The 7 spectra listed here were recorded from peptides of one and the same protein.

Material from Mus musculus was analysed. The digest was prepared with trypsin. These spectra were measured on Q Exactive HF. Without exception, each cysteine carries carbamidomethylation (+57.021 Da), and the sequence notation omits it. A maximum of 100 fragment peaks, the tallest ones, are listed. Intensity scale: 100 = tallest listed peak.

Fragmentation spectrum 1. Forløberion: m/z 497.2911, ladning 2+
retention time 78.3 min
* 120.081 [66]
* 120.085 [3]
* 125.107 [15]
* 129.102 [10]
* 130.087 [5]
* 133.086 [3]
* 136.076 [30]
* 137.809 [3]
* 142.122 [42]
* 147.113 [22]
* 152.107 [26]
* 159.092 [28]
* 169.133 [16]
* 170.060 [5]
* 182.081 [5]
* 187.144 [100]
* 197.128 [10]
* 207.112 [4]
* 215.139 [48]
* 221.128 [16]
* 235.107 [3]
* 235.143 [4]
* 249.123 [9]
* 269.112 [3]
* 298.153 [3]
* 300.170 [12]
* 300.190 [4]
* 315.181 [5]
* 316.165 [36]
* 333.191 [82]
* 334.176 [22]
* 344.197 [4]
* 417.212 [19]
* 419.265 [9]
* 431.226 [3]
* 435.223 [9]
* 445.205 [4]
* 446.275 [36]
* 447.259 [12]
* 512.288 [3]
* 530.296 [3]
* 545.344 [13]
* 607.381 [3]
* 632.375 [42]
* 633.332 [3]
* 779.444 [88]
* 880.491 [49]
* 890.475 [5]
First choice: LTFSVIWK - 99%
Assignments: {"147.113": "y1", "333.191": "y2", "446.275": "y3", "545.344": "y4", "632.375": "y5", "779.444": "y6", "880.491": "y7", "215.139": "b2", "129.102": "y1-18", "130.087": "y1-17", "315.181": "y2-18", "316.165": "y2-17", "197.128": "b2-18", "344.197": "b3-18", "431.226": "b4-18", "530.296": "b5-18", "187.144": "a2", "207.112": "int FS-28", "221.128": "int TF-28", "235.107": "int FS", "249.123": "int TF", "300.170": "int IW", "300.190": "int SVI", "334.176": "int FSV", "435.223": "int TFSV", "447.259": "int FSVI", "120.081": "imm F", "159.092": "imm W"}

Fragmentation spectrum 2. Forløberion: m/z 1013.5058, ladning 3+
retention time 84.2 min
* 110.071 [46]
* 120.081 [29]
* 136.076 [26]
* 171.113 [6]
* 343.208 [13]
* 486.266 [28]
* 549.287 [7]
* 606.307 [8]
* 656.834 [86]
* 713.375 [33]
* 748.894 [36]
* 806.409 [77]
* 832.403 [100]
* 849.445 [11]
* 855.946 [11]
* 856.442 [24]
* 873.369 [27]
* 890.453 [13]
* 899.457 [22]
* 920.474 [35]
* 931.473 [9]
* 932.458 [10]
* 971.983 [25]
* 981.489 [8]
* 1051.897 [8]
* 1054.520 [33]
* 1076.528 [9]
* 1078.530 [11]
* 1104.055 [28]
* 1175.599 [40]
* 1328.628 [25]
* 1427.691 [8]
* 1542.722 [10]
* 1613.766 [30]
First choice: RLTDGTFEVGVHIADVSYFVPEGSSLDK - 99%
Assignments: {"549.287": "y5", "606.307": "y6", "832.403": "y8", "931.473": "y9", "1078.530": "y10", "1328.628": "y12", "1427.691": "y13", "1542.722": "y14", "1613.766": "y15", "932.458": "y17^2", "486.266": "b4", "1076.528": "b10", "1175.599": "b11", "656.834": "b12^2", "713.375": "b13^2", "748.894": "b14^2", "806.409": "b15^2", "855.946": "b16^2", "899.457": "b17^2", "1054.520": "b19^2", "1104.055": "b20^2", "890.453": "b17-18^2", "971.983": "b18-18^2", "110.071": "imm H", "120.081": "imm F", "136.076": "imm Y"}

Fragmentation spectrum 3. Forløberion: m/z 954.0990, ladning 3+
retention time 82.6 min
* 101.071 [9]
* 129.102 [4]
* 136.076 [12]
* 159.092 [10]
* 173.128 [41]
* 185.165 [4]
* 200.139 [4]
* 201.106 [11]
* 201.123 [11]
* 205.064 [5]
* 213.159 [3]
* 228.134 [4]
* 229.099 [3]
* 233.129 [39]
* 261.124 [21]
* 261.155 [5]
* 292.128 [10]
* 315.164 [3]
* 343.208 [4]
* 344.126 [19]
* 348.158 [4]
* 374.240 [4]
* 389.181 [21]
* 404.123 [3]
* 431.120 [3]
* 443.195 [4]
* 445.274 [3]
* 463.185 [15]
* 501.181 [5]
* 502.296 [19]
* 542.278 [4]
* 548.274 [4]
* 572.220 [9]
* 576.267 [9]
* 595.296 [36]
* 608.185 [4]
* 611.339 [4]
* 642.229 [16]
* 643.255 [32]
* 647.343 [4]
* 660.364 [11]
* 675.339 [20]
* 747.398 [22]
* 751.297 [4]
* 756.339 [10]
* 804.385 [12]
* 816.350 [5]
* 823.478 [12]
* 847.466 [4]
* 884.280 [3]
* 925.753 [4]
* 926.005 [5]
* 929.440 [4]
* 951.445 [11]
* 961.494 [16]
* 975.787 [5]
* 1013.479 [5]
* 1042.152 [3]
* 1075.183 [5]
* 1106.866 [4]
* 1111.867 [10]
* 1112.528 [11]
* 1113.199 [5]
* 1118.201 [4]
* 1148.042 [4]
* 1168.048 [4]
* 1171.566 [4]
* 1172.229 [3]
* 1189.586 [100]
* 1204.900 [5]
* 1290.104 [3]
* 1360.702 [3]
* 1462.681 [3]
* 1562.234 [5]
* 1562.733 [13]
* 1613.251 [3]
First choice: M(ox)LSDLVEFCDQM(ox)GLPMDVSSAGALNK - 99%
Assignments: {"261.155": "y2", "374.240": "y3", "445.274": "y4", "502.296": "y5", "660.364": "y7", "747.398": "y8", "961.494": "y10", "1189.586": "y12", "595.296": "y12^2", "261.124": "b2", "348.158": "b3", "463.185": "b4", "576.267": "b5", "675.339": "b6", "804.385": "b7", "951.445": "b8", "129.102": "y1-18", "1171.566": "y12-18", "611.339": "b6-64", "233.129": "a2", "548.274": "a5", "647.343": "a6", "173.128": "int LS-28", "185.165": "int LV-28", "200.139": "int LN-28", "201.106": "int PM-28", "201.123": "int LS", "205.064": "int M(ox)G", "213.159": "int LV", "228.134": "int LN", "229.099": "int PM", "344.126": "int PMD", "404.123": "int CDQ", "443.195": "int PMDV", "101.071": "imm Q"}

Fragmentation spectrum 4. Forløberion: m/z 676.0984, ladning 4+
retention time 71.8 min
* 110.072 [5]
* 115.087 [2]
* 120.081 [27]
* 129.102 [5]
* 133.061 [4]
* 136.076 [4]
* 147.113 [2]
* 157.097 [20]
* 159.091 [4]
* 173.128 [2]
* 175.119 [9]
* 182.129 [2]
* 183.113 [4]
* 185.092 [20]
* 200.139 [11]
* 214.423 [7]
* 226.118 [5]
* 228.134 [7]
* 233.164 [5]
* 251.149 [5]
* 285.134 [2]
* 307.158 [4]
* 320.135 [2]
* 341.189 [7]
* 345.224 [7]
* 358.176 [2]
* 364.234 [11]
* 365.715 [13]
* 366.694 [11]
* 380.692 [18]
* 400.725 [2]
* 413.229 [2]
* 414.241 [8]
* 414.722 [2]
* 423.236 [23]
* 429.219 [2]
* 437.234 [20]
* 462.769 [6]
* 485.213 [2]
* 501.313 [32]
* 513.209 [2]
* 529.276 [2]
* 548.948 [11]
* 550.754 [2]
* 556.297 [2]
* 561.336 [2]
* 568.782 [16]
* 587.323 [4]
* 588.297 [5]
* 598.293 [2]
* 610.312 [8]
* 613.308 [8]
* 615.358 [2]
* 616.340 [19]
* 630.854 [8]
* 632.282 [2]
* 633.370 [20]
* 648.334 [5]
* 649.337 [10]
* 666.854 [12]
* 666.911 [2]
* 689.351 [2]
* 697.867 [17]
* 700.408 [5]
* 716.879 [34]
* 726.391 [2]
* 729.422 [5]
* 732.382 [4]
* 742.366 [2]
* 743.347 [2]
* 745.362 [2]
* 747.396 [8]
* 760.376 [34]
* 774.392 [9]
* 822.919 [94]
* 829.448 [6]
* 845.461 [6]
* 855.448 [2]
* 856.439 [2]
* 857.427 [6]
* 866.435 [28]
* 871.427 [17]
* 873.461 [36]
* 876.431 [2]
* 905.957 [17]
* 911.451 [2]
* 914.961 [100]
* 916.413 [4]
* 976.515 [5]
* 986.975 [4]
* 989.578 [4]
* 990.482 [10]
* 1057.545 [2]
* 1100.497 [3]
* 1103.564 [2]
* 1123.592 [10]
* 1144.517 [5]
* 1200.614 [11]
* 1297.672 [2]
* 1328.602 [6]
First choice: KFHEAFIPSPDGDRDIFIDGVVAR - 99%
Assignments: {"175.119": "y1", "345.224": "y3", "501.313": "y5", "616.340": "y6", "729.422": "y7", "989.578": "y9", "630.854": "y11^2", "716.879": "y13^2", "774.392": "y14^2", "822.919": "y15^2", "548.948": "y15^3", "866.435": "y16^2", "914.961": "y17^2", "610.312": "y17^3", "413.229": "b3", "613.308": "b5", "307.158": "b5^2", "760.376": "b6", "380.692": "b6^2", "873.461": "b7", "437.234": "b7^2", "1057.545": "b9", "529.276": "b9^2", "986.975": "b17^2", "857.427": "y16-18^2", "905.957": "y17-18^2", "742.366": "b6-18", "743.347": "b6-17", "855.448": "b7-18", "856.439": "b7-17", "732.382": "a6", "845.461": "a7", "129.102": "int GV-28", "157.097": "int GV", "185.092": "int PS", "285.134": "int FH", "485.213": "int FHEA", "110.072": "imm H", "120.081": "imm F"}

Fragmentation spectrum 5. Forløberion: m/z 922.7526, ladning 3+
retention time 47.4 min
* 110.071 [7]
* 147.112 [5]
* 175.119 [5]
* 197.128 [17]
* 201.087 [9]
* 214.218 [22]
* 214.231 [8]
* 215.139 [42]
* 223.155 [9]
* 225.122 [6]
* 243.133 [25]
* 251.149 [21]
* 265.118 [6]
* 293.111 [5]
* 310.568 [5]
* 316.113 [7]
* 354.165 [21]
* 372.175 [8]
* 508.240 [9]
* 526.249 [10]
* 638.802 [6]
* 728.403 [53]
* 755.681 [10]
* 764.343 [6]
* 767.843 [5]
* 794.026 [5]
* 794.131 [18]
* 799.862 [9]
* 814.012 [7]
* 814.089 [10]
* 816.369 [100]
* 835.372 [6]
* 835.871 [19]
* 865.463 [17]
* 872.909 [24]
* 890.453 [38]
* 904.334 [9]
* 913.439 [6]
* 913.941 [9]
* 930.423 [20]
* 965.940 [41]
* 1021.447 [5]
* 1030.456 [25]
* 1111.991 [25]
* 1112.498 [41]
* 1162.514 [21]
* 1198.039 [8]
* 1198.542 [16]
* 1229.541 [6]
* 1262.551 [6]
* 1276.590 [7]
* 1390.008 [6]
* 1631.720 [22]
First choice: EIEATYEADIPEEGCGHHPLQQSR - 99%
Assignments: {"175.119": "y1", "728.403": "y6", "865.463": "y7", "1276.590": "y11", "638.802": "y11^2", "767.843": "y13^2", "1631.720": "y14", "816.369": "y14^2", "872.909": "y15^2", "930.423": "y16^2", "965.940": "y17^2", "1030.456": "y18^2", "1111.991": "y19^2", "1162.514": "y20^2", "1198.039": "y21^2", "1262.551": "y22^2", "243.133": "b2", "372.175": "b3", "1021.447": "y18-18^2", "225.122": "b2-18", "354.165": "b3-18", "526.249": "b5-18", "215.139": "a2", "201.087": "int EA", "265.118": "int TY", "293.111": "int YE", "316.113": "int EAD", "110.071": "imm H", "1112.498": "y19^2 iso1", "1198.542": "y21^2 iso1"}

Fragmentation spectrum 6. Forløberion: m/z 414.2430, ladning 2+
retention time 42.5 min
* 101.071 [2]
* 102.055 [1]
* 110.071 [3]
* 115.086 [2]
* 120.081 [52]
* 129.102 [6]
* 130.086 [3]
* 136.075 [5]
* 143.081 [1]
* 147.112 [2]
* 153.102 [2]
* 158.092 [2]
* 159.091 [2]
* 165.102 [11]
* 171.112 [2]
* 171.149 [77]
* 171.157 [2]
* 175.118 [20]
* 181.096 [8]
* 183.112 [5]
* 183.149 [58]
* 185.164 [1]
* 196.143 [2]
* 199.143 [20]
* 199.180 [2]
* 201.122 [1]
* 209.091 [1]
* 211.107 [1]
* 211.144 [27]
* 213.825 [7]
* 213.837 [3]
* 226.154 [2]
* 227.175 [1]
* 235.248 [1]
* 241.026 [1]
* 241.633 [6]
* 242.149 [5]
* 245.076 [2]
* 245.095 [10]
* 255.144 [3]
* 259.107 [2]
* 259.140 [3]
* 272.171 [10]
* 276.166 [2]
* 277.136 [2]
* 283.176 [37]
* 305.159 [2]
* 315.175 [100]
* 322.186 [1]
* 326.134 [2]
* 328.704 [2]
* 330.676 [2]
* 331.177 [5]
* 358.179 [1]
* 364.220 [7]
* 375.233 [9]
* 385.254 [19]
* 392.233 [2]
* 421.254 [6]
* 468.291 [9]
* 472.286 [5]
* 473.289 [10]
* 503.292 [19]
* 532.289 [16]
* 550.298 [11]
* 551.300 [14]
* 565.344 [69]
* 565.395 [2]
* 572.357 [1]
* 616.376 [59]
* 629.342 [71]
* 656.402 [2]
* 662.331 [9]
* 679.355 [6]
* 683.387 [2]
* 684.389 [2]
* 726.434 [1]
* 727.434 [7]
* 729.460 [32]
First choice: VVPM(ox)LPR - 99%
Assignments: {"175.118": "y1", "272.171": "y2", "385.254": "y3", "532.289": "y4", "629.342": "y5", "315.175": "y5^2", "199.143": "b2", "158.092": "y1-17", "255.144": "y2-17", "468.291": "y4-64", "565.344": "y5-64", "283.176": "y5-64^2", "171.149": "a2", "358.179": "int PM(ox)L"}

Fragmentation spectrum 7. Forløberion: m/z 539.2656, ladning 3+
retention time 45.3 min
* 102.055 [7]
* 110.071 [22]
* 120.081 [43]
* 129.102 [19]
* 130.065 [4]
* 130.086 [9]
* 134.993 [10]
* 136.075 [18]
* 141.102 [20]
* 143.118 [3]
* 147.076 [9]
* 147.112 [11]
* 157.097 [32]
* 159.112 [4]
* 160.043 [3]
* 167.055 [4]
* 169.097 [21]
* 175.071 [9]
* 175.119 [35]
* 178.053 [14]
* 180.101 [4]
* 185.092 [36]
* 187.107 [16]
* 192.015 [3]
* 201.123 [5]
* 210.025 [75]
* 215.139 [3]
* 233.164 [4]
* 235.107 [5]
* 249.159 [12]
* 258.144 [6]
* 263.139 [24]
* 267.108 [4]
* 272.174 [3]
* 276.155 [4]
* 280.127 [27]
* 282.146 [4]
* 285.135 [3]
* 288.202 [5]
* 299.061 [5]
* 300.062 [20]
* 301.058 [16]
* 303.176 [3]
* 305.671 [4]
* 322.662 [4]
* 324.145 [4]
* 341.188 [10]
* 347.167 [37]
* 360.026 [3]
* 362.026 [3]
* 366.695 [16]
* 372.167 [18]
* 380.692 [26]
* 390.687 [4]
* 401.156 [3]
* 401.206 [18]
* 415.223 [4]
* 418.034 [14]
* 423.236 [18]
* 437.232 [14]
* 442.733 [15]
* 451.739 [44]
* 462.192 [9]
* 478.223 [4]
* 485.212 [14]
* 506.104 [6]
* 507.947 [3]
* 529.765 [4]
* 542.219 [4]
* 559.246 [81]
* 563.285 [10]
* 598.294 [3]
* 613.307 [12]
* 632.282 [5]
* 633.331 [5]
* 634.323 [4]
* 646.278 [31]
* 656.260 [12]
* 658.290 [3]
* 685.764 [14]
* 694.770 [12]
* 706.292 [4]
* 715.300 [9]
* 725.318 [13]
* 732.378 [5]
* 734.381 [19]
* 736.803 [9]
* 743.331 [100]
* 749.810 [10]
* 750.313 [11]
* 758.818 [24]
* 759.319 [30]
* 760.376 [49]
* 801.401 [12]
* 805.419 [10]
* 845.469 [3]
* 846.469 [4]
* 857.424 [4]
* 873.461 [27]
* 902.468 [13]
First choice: KFHEAFIPSPDGDR - 99%
Assignments: {"175.119": "y1", "347.167": "y3", "462.192": "y4", "559.246": "y5", "280.127": "y5^2", "646.278": "y6", "743.331": "y7", "372.167": "y7^2", "613.307": "b5", "760.376": "b6", "380.692": "b6^2", "873.461": "b7", "437.232": "b7^2", "542.219": "y5-17", "725.318": "y7-18", "732.378": "a6", "845.469": "a7", "282.146": "int PSP", "485.212": "int FHEA", "102.055": "imm E", "110.071": "imm H", "120.081": "imm F"}

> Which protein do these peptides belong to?
DIS3-like exonuclease 2 (Dis3l2, Q8CI75).

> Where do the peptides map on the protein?
KFHEAFIPSPDGDR (79-92), KFHEAFIPSPDGDRDIFIDGVVAR (79-102), EIEATYEADIPEEGCGHHPLQQSR (132-155), RLTDGTFEVGVHIADVSYFVPEGSSLDK (396-423), VVPMLPR (438-444), LTFSVIWK (460-467), MLSDLVEFCDQMGLPMDVSSAGALNK (615-640).

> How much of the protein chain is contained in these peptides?
The covered part amounts to 117 of 870 residues (13%).